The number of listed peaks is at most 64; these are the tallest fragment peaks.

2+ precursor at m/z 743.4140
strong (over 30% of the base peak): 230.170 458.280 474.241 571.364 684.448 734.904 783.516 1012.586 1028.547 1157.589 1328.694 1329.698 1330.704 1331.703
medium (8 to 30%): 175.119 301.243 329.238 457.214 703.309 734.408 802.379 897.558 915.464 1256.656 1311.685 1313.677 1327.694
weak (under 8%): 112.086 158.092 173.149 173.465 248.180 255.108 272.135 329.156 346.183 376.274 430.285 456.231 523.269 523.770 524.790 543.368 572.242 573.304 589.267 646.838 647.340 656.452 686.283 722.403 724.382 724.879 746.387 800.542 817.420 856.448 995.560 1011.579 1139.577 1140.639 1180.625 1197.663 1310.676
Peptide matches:
  [TMT6plex]-VEILVNDQGNR [0.99]
Modifications: a TMT 6/10/11-plex tag on the N-terminus
Share of listed intensity explained: 69%
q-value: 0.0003
Species: Chaetomium thermophilum
Measured neutral mass: 1484.813 Da
Ion assignments:
112.086  immonium R-NH3
158.092  y1-NH3
175.119  y1
230.170  whole tag
272.135  y2-NH3
301.243  a1
329.156  y3-NH3
329.238  b1
346.183  y3
430.285  a2
456.231  y4-H2O
457.214  y4-NH3
458.280  b2
474.241  y4
543.368  a3
571.364  b3
572.242  y5-NH3
589.267  y5
656.452  a4
684.448  b4
686.283  y6-NH3
703.309  y6
734.408  p-H2O²⁺
734.904  p-NH3²⁺
783.516  b5
802.379  y7
897.558  b6
915.464  y8
995.560  b7-NH3
1012.586  b7
1028.547  y9
1139.577  y10-H2O
1140.639  b8
1157.589  y10
1197.663  b9

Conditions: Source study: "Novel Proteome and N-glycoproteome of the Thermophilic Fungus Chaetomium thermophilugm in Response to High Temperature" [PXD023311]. Sample origin: Thermochaetoides thermophila. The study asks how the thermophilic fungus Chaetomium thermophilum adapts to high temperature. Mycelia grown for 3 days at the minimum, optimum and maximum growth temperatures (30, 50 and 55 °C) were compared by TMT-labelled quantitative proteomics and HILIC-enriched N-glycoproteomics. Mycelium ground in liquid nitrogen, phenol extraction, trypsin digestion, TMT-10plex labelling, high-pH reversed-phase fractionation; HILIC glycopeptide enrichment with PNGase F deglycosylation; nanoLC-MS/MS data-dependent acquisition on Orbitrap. Conditions of this sample: strain: CGMCC 3.17990; material: mycelium; medium: CCM medium; time: 3 days growth; temperature: 30, 50 and 55 °C mixed in one TMT set; fraction: 18. Proteolytic enzyme: trypsin. Precursors were fragmented using HCD; instrument: Q Exactive Plus.